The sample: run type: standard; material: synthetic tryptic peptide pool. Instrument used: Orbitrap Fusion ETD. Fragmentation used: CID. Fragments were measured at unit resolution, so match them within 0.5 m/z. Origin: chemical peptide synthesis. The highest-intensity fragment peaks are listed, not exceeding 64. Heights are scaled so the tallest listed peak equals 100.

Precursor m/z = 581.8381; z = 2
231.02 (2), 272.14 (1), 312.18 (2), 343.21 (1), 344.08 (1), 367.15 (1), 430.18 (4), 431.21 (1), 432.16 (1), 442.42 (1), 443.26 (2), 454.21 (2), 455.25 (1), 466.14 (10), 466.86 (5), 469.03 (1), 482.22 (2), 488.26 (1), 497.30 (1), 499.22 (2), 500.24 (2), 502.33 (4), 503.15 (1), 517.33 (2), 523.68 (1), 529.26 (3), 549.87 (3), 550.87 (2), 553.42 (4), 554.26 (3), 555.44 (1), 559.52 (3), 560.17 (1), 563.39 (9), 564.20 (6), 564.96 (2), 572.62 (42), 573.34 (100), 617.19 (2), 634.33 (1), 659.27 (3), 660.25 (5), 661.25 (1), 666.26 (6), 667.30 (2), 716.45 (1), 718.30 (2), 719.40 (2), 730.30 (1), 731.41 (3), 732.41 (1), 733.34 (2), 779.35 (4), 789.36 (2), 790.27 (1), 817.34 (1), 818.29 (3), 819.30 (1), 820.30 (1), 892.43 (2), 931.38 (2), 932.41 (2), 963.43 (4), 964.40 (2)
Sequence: QAALLHVSAPR
P(correct): 0.99
PTMs: none | Theoretical neutral mass: 1161.6618 Da | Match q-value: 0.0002 | Observed mass: 1161.662 Da | Residues the ladder does not order: Q1-A2, S8-R11
Peaks accounted for:
430.18,y4
431.21,y4 13C
482.22,y9 2+
529.26,y5
572.62,prec-H2O 2+
666.26,y6
667.30,y6 13C
733.34,b7
779.35,y7
892.43,y8
963.43,y9
964.40,y9 13C